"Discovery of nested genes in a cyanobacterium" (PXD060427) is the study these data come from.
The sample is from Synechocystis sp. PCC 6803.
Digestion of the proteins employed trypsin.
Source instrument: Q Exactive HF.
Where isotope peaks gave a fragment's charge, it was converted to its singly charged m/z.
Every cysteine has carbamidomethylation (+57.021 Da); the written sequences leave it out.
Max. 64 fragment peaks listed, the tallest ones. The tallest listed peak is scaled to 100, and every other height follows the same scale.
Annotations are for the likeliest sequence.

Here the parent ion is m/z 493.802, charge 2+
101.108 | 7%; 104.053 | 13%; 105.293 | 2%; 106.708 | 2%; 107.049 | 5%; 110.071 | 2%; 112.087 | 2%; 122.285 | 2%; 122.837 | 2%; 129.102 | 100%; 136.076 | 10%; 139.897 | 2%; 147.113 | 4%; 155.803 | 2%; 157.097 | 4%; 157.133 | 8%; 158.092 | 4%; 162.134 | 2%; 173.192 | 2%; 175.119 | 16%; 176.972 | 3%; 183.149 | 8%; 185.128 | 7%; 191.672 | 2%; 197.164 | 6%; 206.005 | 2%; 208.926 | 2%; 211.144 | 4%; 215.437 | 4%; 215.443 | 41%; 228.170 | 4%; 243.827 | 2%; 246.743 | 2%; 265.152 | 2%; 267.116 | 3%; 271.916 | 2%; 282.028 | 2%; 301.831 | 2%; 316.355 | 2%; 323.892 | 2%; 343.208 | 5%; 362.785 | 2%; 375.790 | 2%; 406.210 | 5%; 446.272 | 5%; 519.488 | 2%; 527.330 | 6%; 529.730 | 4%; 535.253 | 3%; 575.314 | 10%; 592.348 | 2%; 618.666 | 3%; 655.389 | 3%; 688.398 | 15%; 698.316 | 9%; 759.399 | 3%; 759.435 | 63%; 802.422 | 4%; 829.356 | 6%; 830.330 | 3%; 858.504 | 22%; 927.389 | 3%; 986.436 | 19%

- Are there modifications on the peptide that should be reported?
  None to report.

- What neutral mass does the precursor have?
  M = (m/z − 1.00728) × 2 = 985.589 Da.

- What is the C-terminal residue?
  Arginine (R).

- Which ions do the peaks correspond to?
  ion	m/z
y(1)	175.119
y(4)	446.272
y(5)	575.314
y(6)	688.398
y(7)	759.435
y(8)	858.504
b(2)	228.170
y(1)-NH3	158.092
b(2)-NH3	211.144
a(1)	101.108
Imm-R-NH3	112.087

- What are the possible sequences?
  KVALETIGR
Confidence: 99%

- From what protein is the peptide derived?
  Large ribosomal subunit protein bL9 (rplI, P42352), residues 73 to 81.

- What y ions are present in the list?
  y1, y4, y5, y6, y7 and y8.